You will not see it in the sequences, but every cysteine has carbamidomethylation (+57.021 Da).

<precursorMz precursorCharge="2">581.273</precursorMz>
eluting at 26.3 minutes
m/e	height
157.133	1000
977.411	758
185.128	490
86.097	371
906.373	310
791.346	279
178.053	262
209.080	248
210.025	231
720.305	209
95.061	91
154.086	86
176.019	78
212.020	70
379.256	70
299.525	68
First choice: AIADATDEAER, probability 90%
PTMs: none | Protein: Cell division initiation protein (RAM_09100, A0A9R0NTF3) | Position in protein: 84-94 | Organism: Amycolatopsis mediterranei | Precursor neutral mass: 1160.531 Da
Fragment assignments: L/I immonium 86.10, a2 157.13, b2 185.13, y6 720.31, y7 791.35, y8 906.37, y9 977.41

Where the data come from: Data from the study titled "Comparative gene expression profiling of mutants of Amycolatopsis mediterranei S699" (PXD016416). Source species: Amycolatopsis mediterranei S699. The sample: material: cells. Digestion of the proteins employed trypsin. Analysis was carried out on Q Exactive.